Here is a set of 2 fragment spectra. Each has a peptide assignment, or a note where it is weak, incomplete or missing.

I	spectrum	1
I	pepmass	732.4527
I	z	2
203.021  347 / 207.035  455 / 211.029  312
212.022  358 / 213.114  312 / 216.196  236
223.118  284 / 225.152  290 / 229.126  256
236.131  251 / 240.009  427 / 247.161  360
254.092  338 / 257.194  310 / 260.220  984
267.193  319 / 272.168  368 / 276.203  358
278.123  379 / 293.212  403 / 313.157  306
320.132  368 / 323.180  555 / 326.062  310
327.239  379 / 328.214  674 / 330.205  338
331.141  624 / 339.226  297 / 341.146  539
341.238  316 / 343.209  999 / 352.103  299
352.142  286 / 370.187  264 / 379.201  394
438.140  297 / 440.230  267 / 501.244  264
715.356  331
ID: EVILKTGPLAGLPR
Posterior probability: 0.35
Explained peaks:
| m/z | ion |
|---|---|
| 272.168 | y2 |

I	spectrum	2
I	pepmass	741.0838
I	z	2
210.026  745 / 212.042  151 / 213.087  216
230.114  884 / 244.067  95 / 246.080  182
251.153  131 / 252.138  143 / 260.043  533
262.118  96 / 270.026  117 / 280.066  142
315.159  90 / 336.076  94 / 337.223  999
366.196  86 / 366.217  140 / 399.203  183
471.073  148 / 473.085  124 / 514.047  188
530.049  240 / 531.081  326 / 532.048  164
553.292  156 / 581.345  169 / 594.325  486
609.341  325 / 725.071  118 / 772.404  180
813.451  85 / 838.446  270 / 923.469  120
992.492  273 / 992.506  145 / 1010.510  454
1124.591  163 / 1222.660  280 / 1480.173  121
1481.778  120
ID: no reliable match

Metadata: Sampled organism(s): Saccharomyces cerevisiae. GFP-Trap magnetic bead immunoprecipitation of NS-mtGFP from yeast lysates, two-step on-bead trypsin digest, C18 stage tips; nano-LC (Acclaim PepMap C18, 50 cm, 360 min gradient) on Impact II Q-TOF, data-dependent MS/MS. Sample details: material: cells; treatment: GFP-Trap pull-down of NS-mtGFP; medium: SLac-Ura with 0.5% galactose; time: 20 h growth; extract: on-bead tryptic digest. The protease used was trypsin. The mass spectrometer was impact II. Charge deconvolution was applied to those fragments whose charge was readable.